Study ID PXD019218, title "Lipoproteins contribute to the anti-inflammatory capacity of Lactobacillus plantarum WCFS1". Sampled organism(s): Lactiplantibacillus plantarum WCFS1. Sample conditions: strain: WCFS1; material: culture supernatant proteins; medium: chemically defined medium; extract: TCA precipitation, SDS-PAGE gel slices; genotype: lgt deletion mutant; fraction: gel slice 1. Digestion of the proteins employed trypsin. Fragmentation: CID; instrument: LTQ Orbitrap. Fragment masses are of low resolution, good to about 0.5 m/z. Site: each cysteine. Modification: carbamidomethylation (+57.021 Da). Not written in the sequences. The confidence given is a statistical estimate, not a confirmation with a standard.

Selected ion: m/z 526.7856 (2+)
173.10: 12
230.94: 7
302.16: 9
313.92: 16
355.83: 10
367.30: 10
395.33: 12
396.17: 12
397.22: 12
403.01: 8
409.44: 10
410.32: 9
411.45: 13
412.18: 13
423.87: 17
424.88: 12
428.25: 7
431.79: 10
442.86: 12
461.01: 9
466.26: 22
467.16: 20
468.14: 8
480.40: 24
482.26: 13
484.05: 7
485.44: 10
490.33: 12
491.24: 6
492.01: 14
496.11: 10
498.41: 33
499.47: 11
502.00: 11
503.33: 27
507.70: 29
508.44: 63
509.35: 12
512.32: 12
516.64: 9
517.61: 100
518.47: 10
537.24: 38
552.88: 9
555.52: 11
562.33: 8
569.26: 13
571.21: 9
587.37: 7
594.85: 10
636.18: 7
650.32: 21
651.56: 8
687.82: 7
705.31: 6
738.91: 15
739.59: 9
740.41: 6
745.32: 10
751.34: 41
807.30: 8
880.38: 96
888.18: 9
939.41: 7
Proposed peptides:
1) TAETIAGYVK: confident, 99%
Precursor error: +1.6 ppm; Intensity explained: 36%; Protein: Mucus-binding protein, LPXTG-motif cell wall anchor (lp_1643, F9UP14); Protein's organism: Lactiplantibacillus plantarum
Assigned peaks:
173.10: 12 = b2
230.94: 7 = ?
302.16: 9 = b3
313.92: 16 = ?
355.83: 10 = ?
367.30: 10 = ?
395.33: 12 = ?
396.17: 12 = ?
397.22: 12 = ?
403.01: 8 = b4
409.44: 10 = ?
410.32: 9 = ?
411.45: 13 = ?
412.18: 13 = ?
423.87: 17 = ?
424.88: 12 = ?
428.25: 7 = ?
431.79: 10 = ?
442.86: 12 = ?
461.01: 9 = ?
466.26: 22 = y4
467.16: 20 = ?
468.14: 8 = ?
480.40: 24 = ?
482.26: 13 = ?
484.05: 7 = ?
485.44: 10 = ?
490.33: 12 = ?
491.24: 6 = ?
492.01: 14 = ?
496.11: 10 = ?
498.41: 33 = ?
499.47: 11 = ?
502.00: 11 = ?
503.33: 27 = ?
507.70: 29 = ?
508.44: 63 = ?
509.35: 12 = ?
512.32: 12 = ?
516.64: 9 = ?
517.61: 100 = prec-H2O²⁺
518.47: 10 = ?
537.24: 38 = y5
552.88: 9 = ?
555.52: 11 = ?
562.33: 8 = ?
569.26: 13 = b6-H2O
571.21: 9 = ?
587.37: 7 = b6
594.85: 10 = ?
636.18: 7 = ?
650.32: 21 = y6
651.56: 8 = ?
687.82: 7 = ?
705.31: 6 = ?
738.91: 15 = ?
739.59: 9 = ?
740.41: 6 = ?
745.32: 10 = ?
751.34: 41 = y7
807.30: 8 = b8
880.38: 96 = y8
888.18: 9 = ?
939.41: 7 = ?